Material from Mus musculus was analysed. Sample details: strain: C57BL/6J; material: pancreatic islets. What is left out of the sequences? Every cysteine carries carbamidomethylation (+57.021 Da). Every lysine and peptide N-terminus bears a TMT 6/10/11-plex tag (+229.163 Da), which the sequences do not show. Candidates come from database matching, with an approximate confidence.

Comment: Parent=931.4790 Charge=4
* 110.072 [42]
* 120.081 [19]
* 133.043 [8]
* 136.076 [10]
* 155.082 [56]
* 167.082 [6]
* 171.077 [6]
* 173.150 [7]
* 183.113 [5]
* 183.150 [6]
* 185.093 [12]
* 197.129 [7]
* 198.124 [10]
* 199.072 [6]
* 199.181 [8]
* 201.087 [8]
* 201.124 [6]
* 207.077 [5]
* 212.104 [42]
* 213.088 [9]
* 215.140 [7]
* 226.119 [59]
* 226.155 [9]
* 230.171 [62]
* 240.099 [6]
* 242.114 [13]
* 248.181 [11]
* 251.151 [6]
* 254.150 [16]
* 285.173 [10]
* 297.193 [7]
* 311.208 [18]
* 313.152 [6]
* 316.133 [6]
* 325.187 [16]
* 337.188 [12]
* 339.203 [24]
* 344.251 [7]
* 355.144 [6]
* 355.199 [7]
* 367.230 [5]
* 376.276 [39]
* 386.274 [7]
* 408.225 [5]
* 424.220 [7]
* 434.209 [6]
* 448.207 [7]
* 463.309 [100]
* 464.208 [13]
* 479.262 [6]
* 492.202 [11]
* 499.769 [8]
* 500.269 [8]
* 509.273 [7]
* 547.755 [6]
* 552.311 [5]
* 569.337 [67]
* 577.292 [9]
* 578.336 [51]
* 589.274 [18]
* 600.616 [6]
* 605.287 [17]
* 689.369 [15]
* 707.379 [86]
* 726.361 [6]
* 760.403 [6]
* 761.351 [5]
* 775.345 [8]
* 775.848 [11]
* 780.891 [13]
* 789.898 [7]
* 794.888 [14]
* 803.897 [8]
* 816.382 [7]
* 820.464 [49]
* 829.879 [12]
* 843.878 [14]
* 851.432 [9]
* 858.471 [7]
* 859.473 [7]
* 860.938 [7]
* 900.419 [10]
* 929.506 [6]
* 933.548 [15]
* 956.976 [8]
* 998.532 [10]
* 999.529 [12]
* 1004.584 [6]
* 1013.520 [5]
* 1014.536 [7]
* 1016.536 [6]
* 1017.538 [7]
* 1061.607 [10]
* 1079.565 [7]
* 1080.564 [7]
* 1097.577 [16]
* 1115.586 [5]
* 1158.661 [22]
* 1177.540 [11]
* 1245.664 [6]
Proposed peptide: RNS(ph)PMAQTPPCHLPNIPGVTSPGALIEDSK (medium, 75%) / RNSPMAQT(ph)PPCHLPNIPGVTSPGALIEDSK (very low, 25%)
Source protein: Eukaryotic translation initiation factor 4E-binding protein 2 (Eif4ebp2, P70445)
Residues: 63-92
Organism: Mus musculus
Neutral mass: 3721.887 Da
Peak labels (first sequence): H immonium (110.072); C(cam) immonium (133.043); PG internal (155.082); SP-H2O internal (167.082); VT-H2O internal (183.113); SP internal (185.093); VT internal (201.124); PN internal (212.104); PGA internal (226.119); cleaved tag (230.171); SPG internal (242.114); HL internal (251.151); PGV internal (254.150); b3-H3PO4^2 (285.173); SPGA internal (313.152); LPN internal (325.187); PGAL internal (339.203); PPC internal (355.144); PGVT internal (355.199); IPGV internal (367.230); y1 (376.276); b1 (386.274); QTPP internal (424.220); b5^2 (448.207); y2 (463.309); PNIPG internal (479.262); PPCH internal (492.202); b7^2 (547.755); b3-H3PO4 (569.337); y3 (578.336); b8-H2O^2 (589.274); b13^3 (600.616); PPCHL internal (605.287); y4-H2O (689.369); y4 (707.379); b11-H3PO4^2 (726.361); b11^2 (775.345); b11^2+i (775.848); b12-H3PO4^2 (794.888); y5 (820.464); b12^2 (843.878); b13-H3PO4^2 (851.432); b13^2 (900.419); y6 (933.548); b15-H3PO4^2 (956.976); y7 (1004.584); b16-H3PO4^2 (1013.520); y8 (1061.607); b8-H3PO4 (1097.577); y9 (1158.661); b8-H2O (1177.540)